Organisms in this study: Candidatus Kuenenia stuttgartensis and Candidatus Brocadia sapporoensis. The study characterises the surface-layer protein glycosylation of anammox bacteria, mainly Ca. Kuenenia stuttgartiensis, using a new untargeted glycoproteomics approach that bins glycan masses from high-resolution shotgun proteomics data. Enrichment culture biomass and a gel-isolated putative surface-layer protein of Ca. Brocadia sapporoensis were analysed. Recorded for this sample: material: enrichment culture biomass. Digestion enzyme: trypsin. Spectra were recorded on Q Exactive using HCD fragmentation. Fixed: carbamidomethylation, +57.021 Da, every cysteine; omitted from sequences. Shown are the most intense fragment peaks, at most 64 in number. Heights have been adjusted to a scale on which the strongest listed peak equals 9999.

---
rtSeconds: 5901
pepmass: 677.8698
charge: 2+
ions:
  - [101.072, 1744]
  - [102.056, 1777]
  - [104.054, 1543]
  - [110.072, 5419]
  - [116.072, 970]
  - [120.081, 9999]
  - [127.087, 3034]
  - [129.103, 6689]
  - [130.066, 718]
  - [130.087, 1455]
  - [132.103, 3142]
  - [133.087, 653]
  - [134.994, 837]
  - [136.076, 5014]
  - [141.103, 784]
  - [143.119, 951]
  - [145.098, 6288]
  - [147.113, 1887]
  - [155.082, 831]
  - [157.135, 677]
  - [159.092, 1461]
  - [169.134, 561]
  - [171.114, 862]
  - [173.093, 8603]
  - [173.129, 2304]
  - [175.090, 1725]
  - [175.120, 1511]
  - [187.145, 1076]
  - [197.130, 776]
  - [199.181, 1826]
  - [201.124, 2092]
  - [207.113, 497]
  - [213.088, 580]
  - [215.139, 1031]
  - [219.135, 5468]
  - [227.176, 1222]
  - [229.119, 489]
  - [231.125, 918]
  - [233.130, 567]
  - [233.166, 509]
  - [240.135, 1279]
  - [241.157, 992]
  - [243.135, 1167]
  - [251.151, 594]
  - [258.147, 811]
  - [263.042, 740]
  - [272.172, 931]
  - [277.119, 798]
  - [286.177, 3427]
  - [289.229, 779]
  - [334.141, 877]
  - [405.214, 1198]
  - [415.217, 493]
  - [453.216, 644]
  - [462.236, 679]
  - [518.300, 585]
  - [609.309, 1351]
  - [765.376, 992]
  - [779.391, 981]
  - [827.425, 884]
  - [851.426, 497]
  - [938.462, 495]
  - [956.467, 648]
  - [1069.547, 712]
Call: TAILEKFEGFSL - near certain, 99%
Modified residues: none | Monoisotopic mass: 1353.7180 Da | Error: +5.2 ppm | Share of listed intensity explained: 43% | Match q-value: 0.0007 | Protein: Threonine synthase (KsCSTR_15440, Q1Q1K9) | Residues: 434-445 | Neutral mass: 1353.725 Da
Labelled peaks:
132.103 y1
219.135 y2
827.425 y7
956.467 y8
1069.547 y9
173.093 b2
286.177 b3
201.124 y2-H2O
405.214 y4-H2O
938.462 y8-H2O
155.082 b2-H2O
145.098 a2
334.141 internal-FEG
462.236 internal-KFEG
518.300 internal-LEKF
102.056 Imm-E
120.081 Imm-F